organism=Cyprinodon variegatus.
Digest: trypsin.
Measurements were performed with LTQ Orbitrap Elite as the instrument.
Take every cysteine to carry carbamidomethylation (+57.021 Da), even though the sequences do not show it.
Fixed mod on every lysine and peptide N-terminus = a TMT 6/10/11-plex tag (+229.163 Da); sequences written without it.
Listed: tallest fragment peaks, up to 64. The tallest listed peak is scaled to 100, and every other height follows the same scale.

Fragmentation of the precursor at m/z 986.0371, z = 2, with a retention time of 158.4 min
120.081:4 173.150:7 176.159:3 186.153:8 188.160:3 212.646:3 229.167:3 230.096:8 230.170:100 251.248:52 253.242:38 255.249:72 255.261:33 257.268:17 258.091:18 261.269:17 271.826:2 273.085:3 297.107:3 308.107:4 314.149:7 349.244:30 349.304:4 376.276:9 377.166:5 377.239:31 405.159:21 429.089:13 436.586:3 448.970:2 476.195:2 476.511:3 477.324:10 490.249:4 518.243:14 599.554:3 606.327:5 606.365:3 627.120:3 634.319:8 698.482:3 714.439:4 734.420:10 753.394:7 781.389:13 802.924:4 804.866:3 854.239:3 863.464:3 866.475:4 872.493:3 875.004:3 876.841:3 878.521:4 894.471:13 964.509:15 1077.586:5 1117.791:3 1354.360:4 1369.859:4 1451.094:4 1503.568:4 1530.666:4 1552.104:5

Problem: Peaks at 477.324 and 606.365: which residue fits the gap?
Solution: The residue mass of glutamate (E) is 129.043, which matches the gap of 129.041.

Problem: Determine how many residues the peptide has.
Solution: 13 residues long.

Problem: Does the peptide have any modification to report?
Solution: No, there is none to report.

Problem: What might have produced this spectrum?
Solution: FPCFLLTEGAETK (very strong, 99%)

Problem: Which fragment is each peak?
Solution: imm. F (120.081), tag ion (230.170), a1 (349.244), y1 (376.276), b1 (377.239), PCF internal (405.159), y2 (477.324), PCFL internal (518.243), a3 (606.327), y3 (606.365), b3 (634.319), y5 (734.420), a4 (753.394), b4 (781.389), y6 (863.464), a5 (866.475), b5 (894.471), y7 (964.509), y8 (1077.586)